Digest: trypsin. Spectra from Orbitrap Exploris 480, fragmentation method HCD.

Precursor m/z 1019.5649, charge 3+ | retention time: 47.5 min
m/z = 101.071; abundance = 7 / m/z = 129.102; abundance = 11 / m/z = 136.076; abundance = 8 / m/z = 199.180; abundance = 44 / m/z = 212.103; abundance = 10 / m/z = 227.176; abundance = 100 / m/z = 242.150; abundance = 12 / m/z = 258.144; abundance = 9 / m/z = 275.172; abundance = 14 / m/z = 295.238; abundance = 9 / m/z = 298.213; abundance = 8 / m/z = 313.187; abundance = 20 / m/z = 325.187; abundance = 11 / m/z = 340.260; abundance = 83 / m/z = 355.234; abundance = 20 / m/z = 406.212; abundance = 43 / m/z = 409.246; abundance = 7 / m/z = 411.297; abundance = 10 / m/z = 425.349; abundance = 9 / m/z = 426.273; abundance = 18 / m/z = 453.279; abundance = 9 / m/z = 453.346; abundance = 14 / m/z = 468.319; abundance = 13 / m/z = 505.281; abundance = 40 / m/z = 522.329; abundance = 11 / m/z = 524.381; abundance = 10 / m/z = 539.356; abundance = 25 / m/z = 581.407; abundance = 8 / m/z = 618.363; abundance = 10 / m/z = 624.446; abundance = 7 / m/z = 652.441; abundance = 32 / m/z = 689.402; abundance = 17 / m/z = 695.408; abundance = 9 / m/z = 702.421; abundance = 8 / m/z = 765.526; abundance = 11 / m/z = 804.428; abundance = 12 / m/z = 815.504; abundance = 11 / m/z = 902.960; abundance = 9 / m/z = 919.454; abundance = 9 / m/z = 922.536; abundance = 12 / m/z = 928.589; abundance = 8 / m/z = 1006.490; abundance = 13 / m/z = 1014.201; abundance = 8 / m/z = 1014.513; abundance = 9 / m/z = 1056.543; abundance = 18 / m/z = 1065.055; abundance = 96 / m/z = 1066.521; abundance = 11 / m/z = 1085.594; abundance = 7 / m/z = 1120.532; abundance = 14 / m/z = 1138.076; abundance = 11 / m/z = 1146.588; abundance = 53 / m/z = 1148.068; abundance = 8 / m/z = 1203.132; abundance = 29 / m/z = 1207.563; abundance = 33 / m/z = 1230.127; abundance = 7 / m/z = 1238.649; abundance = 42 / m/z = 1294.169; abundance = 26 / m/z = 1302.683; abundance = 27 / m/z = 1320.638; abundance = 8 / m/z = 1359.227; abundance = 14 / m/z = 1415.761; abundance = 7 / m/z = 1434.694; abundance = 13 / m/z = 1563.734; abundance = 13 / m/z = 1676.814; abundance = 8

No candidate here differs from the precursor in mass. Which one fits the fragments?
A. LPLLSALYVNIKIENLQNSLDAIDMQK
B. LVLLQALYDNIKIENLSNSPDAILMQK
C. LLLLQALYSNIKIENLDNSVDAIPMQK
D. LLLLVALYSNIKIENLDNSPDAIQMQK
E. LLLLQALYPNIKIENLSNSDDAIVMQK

Answer: E

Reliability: 0.99
Peak annotations:
y2 275.172
y3 406.212
y4 505.281
y5 618.363
y6 689.402
y7 804.428
y8 919.454
y9 1006.490
y10 1120.532
y11 1207.563
y12 1320.638
y13 1434.694
y14 1563.734
y15 1676.814
y16 2+ 902.960
y19 2+ 1065.055
y20 2+ 1146.588
y21 2+ 1203.132
y22 2+ 1238.649
y23 2+ 1302.683
y24 2+ 1359.227
y25 2+ 1415.761
b2 227.176
b3 340.260
b4 453.346
b5 581.407
b6 652.441
b7 765.526
b8 928.589
y1-H2O 129.102
y2-NH3 258.144
y19-NH3 2+ 1056.543
y20-NH3 2+ 1138.076
y22-NH3 2+ 1230.127
y23-NH3 2+ 1294.169
a2 199.180
a4 425.349
a6 624.446
internal-PN 212.103
internal-LQ 242.150
internal-LQA 313.187
internal-PNI 325.187
internal-LLQ 355.234
internal-LLQA 426.273
internal-PNIK 453.279
internal-LLLQ 468.319
internal-PNIKIE 695.408
immonium Q 101.071
immonium Y 136.076